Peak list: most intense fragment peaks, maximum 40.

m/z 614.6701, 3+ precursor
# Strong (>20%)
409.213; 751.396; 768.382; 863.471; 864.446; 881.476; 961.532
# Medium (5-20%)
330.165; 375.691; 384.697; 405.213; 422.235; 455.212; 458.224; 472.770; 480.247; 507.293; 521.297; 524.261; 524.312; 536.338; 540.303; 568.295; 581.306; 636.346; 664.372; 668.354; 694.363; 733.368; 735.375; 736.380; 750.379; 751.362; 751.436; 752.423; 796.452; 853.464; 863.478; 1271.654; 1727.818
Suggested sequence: QGKPLEDLPLSELQKF - 0.90
Calculated mass: 1840.9935 Da
Share of listed intensity explained: 73%
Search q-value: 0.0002
Termini: one end was not made by the enzyme
Fragment matches: 330.165 = int LSE; 375.691 = b7-18(2+); 384.697 = b7(2+); 405.213 = y3-17; 422.235 = y3; 455.212 = int PLED; 458.224 = int SELQ; 507.293 = b5-17; 524.312 = b5; 540.303 = int PLSEL; 568.295 = int PLEDL; 581.306 = b11-17(2+); 636.346 = b6-17; 664.372 = y5; 750.379 = b7-18; 751.362 = b7-17; 751.396 = y6; 768.382 = b7; 863.471 = b8-18; 864.446 = b8-17; 881.476 = b8; 961.532 = y8

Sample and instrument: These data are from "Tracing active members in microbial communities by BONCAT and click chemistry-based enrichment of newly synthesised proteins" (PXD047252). The study covers Saccharomyces cerevisiae and Escherichia coli str. K-12 substr. W3110. Sample conditions: extract: newly synthesised protein eluate (amino acid-blocked streptavidin beads). Enzyme: trypsin. The instrument in this experiment was Bruker Daltonics timsTOF series.